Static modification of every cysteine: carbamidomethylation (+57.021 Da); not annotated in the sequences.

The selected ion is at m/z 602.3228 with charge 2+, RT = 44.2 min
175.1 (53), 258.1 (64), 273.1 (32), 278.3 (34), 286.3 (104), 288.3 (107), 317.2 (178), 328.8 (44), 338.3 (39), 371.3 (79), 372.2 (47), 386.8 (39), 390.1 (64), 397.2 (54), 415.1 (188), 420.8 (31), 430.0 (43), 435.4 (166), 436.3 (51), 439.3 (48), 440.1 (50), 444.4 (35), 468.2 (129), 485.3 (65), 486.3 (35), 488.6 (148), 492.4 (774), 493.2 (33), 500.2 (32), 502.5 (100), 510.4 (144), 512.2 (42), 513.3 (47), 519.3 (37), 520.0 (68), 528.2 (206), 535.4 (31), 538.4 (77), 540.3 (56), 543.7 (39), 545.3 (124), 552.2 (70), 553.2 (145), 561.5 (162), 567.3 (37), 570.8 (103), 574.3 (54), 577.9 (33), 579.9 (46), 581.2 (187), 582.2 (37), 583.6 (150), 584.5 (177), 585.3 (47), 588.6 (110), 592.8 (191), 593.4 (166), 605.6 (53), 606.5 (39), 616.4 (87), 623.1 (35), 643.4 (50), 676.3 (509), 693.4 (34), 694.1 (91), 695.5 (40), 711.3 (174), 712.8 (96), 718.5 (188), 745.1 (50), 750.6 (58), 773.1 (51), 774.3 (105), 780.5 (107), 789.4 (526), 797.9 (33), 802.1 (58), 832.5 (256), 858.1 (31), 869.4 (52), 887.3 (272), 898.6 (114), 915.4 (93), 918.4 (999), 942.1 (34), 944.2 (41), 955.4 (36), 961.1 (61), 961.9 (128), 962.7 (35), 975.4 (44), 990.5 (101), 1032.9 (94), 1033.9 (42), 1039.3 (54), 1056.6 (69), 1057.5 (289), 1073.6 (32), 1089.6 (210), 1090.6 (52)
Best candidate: DGLELDMIGLK
ID confidence: 99%
Mods: none | Precursor error: +7.8 ppm | Explained intensity: 33% | Bonds covered: 7 of 10 | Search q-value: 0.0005 | From protein: Electron transfer flavoprotein small subunit (acrB_3, A0A136WAU2) | Position in protein: 210-220 | Order not shown by the fragments: D1-L3, G9-L10
Peaks accounted for:
- a3, 258.1
- y3, 317.2
- b4, 415.1
- b5, 528.2
- precursor-H2O 2+, 593.4
- b6, 643.4
- y6, 676.3
- b7, 774.3
- y7, 789.4
- b8-H2O, 869.4
- b8, 887.3
- y8, 918.4
- b10, 1057.5

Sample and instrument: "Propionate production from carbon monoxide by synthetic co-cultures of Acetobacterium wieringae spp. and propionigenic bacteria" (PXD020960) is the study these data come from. Organisms in this study: Acetobacterium wieringae and Anaerotignum neopropionicum DSM 3847. Protein cleavage by trypsin. The instrument in this experiment was LTQ Orbitrap; ions were fragmented by CID. MS2 resolution: low (0.5 m/z tolerance).